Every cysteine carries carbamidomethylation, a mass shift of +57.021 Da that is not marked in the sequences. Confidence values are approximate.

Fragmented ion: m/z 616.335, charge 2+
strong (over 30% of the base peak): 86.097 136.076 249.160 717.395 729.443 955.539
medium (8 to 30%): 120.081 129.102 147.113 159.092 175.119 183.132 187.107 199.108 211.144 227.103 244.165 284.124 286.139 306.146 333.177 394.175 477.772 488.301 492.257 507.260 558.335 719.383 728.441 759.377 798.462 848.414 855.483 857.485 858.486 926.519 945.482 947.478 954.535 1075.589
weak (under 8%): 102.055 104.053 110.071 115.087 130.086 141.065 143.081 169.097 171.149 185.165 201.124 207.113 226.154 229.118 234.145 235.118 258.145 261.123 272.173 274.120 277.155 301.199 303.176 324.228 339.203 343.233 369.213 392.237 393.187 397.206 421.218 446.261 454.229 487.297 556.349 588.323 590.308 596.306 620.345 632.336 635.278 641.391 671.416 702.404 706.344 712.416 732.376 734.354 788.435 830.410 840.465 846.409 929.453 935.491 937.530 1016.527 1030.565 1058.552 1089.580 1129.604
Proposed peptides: {"AAYAGPLVWGAR": "99%"}
Formula: C58H86N16O14
Share of listed intensity explained: 19%
Cleavages seen: 7 of 11
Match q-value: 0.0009
Neutral mass: 1230.655 Da
Explained peaks:
175.119  y1+
303.176  y3+
588.323  y5+
798.462  y7+
855.483  y8+
926.519  y9+
1089.580  y10+
143.081  b2+
306.146  b3+
115.087  a2+
86.097  immonium L/I
136.076  immonium Y
159.092  immonium W
Likely co-fragmented peptide: LYPEGLAQLAR (2+), giving b2+ 277.155, y4+ 487.297, y5+ 558.335, y6+ 671.416, y7+ 728.441, y8+ 857.485, y9+ 954.535

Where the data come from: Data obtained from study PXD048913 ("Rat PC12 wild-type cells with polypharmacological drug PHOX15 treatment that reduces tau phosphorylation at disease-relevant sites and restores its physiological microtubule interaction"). Source organism: Rattus norvegicus. The proteins had been digested by trypsin. The instrument used was Q Exactive.